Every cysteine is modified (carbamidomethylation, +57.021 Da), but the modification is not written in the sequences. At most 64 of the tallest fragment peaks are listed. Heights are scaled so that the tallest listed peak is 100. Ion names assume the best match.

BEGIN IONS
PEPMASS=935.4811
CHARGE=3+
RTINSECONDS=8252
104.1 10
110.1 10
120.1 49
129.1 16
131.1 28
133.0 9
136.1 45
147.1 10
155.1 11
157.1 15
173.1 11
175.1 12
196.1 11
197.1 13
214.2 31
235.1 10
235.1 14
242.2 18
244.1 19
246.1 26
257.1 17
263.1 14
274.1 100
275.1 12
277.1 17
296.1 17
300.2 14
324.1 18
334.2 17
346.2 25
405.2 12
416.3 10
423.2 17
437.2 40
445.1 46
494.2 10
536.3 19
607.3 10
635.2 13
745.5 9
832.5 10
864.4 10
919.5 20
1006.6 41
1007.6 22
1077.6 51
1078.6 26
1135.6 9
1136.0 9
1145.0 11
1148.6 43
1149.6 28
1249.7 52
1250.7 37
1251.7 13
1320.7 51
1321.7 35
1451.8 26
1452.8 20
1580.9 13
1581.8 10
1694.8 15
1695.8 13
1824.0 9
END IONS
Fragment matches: 1077.6 is y10; 120.1 is imm. F; 136.1 is imm. Y; 1078.6 is y10 isotope; 346.2 is b7^2; 244.1 is b3; 173.1 is b2; 155.1 is b2-18; 864.4 is b17^2; 1136.0 is y21^2
Interpretation: TAAPPPRLPGPYPADIIPFSEPQSQAS (prob. 60%); or something else (prob. 40%)

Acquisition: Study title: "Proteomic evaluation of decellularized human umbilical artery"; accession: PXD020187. Source organism: Homo sapiens. Sample details: material: umbilical artery; treatment: decellularized (CHAPS then SDS detergent). The sample was digested using trypsin. Instrument = LTQ; fragmentation = HCD. Expect fragment mass errors of up to 0.5 m/z.